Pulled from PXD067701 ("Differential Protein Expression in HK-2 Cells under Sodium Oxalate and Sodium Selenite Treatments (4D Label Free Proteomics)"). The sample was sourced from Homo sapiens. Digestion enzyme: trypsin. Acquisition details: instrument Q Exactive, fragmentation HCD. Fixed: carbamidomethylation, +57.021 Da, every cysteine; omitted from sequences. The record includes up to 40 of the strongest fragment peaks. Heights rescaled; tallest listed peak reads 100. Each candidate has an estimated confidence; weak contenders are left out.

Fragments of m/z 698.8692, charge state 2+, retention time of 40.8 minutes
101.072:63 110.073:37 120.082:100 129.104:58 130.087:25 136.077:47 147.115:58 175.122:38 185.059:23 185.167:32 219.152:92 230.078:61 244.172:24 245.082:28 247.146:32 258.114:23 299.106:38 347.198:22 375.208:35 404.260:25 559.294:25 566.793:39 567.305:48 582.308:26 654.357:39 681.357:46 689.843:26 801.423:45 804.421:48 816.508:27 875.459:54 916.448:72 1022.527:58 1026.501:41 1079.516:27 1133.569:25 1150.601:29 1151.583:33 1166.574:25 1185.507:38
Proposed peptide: FVQFASQEIAEK
Match probability: 0.50
Next best: FVQFASQELAEK, 0.50
The I/L forms fit the peaks equally well.
Matched peaks, taking the likeliest candidate:
imm. Q	101.072
imm. F	120.082
y1-H2O	129.104
y1-NH3	130.087
y1	147.115
a2	219.152
b2	247.146
y3	347.198
b3	375.208
y10-H2O++	566.793
y7	804.421
y8	875.459
y9	1022.527
y10-NH3	1133.569